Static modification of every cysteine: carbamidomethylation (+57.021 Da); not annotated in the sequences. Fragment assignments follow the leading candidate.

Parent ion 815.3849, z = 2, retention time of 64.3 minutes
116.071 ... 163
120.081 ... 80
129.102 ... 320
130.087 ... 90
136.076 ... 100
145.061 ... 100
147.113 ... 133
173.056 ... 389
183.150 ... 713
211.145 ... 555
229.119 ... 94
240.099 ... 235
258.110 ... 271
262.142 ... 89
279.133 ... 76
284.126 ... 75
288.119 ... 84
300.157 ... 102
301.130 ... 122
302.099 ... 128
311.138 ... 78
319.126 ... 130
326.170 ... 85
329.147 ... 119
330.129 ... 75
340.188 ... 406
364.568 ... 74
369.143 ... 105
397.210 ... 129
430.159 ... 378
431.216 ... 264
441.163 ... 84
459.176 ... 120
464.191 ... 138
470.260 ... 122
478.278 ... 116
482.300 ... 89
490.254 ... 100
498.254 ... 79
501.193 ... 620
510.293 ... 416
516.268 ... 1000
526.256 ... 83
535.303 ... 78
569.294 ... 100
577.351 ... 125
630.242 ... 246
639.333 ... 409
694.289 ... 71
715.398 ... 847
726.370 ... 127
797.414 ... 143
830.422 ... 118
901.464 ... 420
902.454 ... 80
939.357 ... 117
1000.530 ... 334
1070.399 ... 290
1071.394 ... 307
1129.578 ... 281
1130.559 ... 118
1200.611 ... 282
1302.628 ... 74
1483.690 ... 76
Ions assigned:
ion	m/z
y1 +K	147.11
y2 +D	262.14
y4 +DL	490.25
y6 +PK	715.40
y7 +D	830.42
y8 +A	901.46
y9 +V	1000.53
y10 +E	1129.58
y11 +A	1200.61
b1 +(carb)-E	173.06
b2 +E	302.10
b3 +Q	430.16
b4 +A	501.19
b5 +E	630.24
y1-18	129.10
y1-17	130.09
a1	145.06
internal ADP	284.13
internal AEV	300.16
internal EQA-18	311.14
internal EQA	329.15
internal PKDLD	569.29
Candidates:
1) (carb)-EEQAEVADPKDLDK (very likely)
Monoisotopic mass: 1628.7530 Da
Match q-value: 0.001
Measured neutral mass: 1628.755 Da

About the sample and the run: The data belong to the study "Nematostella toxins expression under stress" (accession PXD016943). Sample species: Nematostella vectensis. Recorded for this sample: material: whole polyps (3 females pooled); strain: North Carolina population; treatment: control (20 °C, normal conditions). Proteins were cut into peptides with trypsin. The instrument was Q Exactive, and the fragmentation method was HCD.